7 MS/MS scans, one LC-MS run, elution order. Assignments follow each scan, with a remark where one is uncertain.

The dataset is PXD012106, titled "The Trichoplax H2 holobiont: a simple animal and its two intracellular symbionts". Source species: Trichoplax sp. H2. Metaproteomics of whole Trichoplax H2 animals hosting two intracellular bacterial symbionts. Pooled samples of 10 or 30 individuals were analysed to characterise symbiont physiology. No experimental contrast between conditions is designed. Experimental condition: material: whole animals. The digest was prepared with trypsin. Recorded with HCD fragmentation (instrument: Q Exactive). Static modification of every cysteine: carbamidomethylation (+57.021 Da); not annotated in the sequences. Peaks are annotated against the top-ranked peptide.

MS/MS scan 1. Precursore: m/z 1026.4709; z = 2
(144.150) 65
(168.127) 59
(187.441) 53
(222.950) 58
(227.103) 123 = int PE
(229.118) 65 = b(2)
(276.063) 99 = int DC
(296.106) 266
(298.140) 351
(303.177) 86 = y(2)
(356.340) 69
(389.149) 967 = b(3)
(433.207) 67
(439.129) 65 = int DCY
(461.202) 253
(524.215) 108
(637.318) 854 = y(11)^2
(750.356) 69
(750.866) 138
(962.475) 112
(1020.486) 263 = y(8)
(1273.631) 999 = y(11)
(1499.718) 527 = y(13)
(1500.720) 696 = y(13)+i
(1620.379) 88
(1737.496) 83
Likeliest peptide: IDCYPEPGVTQNLCTQR selected as M+1 (probable, 90%)
Formula: C85H135N25O30S2 | Calculated mass: 2049.9248 Da | Explained intensity: 72% | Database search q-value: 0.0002 | Neutral mass: 2050.927 Da (M+1 peak)

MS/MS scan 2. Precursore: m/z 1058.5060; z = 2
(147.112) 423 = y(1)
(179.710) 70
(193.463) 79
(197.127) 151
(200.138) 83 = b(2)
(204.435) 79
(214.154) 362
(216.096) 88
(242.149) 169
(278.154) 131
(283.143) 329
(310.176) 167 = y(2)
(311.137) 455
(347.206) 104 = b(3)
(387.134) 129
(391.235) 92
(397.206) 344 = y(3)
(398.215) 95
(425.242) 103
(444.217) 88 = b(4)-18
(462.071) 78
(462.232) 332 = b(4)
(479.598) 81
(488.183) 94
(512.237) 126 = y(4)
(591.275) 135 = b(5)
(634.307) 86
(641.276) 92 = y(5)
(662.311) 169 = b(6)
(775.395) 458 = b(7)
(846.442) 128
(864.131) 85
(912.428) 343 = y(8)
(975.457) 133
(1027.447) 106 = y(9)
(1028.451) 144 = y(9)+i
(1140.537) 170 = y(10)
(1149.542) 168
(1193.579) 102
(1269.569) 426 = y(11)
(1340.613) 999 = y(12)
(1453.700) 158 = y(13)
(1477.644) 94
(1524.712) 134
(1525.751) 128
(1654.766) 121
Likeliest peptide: KAFDEAIAELDSLAEDSYK selected as M+1 (confident, 99%)
Formula: C93H143N21O35 | Calculated mass: 2114.0055 Da | Explained intensity: 56% | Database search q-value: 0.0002 | Neutral mass: 2114.997 Da (M+1 peak)

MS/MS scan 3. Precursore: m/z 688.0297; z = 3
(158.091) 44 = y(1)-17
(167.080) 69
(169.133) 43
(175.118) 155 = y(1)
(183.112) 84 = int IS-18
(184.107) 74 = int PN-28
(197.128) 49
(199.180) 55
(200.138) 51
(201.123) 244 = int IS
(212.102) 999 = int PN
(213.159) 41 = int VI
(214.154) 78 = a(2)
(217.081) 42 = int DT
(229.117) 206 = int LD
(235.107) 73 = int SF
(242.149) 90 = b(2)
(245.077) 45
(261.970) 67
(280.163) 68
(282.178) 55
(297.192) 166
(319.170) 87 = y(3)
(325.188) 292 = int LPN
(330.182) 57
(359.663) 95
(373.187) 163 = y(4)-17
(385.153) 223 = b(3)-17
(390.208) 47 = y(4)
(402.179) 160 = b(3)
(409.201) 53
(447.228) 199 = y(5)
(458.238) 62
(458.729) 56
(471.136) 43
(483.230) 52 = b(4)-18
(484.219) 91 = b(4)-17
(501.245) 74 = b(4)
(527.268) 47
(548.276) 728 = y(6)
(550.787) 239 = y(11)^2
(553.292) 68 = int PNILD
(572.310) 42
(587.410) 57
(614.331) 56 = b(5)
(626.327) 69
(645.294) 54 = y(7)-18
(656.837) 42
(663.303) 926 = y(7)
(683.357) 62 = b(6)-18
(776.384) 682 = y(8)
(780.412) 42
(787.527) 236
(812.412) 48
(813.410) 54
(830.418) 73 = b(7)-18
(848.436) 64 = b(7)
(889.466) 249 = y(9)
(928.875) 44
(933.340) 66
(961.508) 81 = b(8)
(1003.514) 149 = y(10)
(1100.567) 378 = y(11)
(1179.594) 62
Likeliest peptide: QLCVISFLPNILDTGASGR selected as M+1 (confident, 99%)
Formula: C90H149N25O28S | Calculated mass: 2060.0725 Da | Explained intensity: 80% | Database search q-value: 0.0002 | Neutral mass: 2061.067 Da (M+1 peak)

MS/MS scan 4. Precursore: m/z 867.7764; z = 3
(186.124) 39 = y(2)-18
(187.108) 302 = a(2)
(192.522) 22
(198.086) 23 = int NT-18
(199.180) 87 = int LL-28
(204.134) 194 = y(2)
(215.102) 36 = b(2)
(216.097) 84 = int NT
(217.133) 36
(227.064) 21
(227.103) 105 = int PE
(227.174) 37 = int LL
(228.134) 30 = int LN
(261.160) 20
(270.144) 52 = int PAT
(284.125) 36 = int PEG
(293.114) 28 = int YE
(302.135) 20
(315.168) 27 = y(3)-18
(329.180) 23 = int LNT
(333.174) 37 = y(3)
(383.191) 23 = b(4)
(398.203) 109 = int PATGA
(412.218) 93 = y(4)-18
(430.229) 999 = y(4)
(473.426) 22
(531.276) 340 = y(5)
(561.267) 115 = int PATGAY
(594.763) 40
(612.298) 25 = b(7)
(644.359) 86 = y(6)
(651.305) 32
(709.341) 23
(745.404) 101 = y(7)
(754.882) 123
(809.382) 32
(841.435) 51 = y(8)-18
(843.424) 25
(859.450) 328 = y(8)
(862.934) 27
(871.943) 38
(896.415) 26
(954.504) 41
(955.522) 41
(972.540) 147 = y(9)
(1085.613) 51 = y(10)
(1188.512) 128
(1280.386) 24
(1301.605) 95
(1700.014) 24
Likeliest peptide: DVPATGAYFTSYELLLNTLTPEGK selected as M+1 (confident, 99%)
Formula: C119H182N26O39 | Calculated mass: 2599.3058 Da | Explained intensity: 81% | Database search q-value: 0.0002 | Neutral mass: 2600.307 Da (M+1 peak)

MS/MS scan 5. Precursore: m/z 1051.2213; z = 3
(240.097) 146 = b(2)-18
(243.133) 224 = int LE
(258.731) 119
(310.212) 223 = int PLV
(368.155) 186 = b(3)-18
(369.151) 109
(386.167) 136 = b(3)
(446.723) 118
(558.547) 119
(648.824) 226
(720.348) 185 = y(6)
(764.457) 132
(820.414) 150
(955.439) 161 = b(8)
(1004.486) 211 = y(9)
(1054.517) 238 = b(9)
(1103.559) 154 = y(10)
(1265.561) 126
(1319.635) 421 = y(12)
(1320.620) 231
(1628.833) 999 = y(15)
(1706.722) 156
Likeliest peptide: EQQIAQEQVLELLPLVSEVNAVSEELDK selected as M+1 (probable, 90%)
Formula: C137H228N34O50 | Calculated mass: 3149.6344 Da | Explained intensity: 69% | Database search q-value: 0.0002 | Neutral mass: 3150.642 Da (M+1 peak)

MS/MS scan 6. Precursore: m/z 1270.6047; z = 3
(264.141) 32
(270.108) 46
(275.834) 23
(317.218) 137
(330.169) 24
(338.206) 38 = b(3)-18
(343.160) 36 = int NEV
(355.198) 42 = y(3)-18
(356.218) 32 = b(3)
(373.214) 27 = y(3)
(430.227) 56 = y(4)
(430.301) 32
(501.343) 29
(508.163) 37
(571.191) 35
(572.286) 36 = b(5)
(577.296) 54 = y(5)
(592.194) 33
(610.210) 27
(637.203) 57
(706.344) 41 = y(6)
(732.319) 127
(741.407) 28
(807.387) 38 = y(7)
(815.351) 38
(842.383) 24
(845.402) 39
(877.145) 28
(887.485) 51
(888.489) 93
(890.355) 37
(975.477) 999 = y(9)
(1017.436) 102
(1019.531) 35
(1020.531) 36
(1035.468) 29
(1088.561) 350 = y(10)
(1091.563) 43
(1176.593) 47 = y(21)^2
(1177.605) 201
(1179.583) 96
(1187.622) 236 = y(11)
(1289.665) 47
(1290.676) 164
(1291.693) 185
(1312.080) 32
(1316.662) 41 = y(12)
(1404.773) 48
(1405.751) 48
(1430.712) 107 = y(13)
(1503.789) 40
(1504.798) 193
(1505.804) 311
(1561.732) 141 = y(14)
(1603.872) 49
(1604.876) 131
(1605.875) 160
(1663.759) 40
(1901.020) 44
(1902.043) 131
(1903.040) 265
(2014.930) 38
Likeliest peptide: EIIESAGDEEAELAKEVAESFMNEVLPATEFGEPK selected as M+1 (probable, 90%)
Formula: C166H258N38O62S | Calculated mass: 3807.7924 Da | Explained intensity: 40% | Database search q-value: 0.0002 | Neutral mass: 3808.792 Da (M+1 peak)

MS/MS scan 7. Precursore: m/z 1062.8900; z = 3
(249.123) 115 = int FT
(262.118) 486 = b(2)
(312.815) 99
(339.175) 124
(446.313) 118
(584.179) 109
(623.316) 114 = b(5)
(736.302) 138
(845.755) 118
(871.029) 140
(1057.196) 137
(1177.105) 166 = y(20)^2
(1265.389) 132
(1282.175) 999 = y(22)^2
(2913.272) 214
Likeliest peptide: FNFTLPIVGDIFEAVEYVEEREEIAKK selected as M+1 (possible, 60%)
Neutral mass: 3185.648 Da (M+1 peak)